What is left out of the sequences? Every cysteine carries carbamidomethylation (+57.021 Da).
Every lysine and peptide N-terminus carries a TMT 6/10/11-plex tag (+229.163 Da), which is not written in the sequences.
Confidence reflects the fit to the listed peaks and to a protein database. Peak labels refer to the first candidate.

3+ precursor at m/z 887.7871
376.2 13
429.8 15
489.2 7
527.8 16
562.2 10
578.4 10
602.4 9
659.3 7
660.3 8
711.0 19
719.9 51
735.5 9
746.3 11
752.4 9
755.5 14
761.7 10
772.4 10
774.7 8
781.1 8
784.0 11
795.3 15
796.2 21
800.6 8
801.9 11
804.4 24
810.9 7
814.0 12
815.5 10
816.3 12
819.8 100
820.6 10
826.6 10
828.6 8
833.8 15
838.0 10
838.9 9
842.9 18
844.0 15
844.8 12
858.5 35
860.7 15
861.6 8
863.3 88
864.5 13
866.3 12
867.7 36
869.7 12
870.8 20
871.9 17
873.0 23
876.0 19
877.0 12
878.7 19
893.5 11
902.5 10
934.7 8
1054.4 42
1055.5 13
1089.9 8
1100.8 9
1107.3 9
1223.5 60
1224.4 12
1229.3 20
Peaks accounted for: 376.2 -> y(1) +K, 562.2 -> y(3) +GE, 858.5 -> y(6) +PQA, 429.8 -> y(6)++, 1054.4 -> y(8) +PV, 527.8 -> y(8)++, 578.4 -> y(9)++ +T, 719.9 -> y(11)++ +PW, 784.0 -> y(12)++ +Q, 735.5 -> b(5), 1223.5 -> b(9), 755.5 -> b(12)-H3PO4++, 893.5 -> b(14)-H2O++, 1055.5 -> y(8) isotope, 1224.4 -> b(9) isotope
Interpretation: APS(ph)VASSWQPWTPVPQAGEK - low, 60% / APSVAS(ph)SWQPWTPVPQAGEK - very low, 25% / APSVASS(ph)WQPWTPVPQAGEK - very low, 15%
Same sequence; the site is what is uncertain.

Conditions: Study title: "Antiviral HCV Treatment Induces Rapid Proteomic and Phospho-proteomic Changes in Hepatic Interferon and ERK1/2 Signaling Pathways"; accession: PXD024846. The analysed material came from Homo sapiens. Recorded for this sample: material: liver biopsy; clinical group: chronic hepatitis C virus infection; treatment: before and after direct-acting antiviral therapy mixed in TMT plex. Instrument | Orbitrap Fusion. Fragment masses are of low resolution, good to about 0.5 m/z.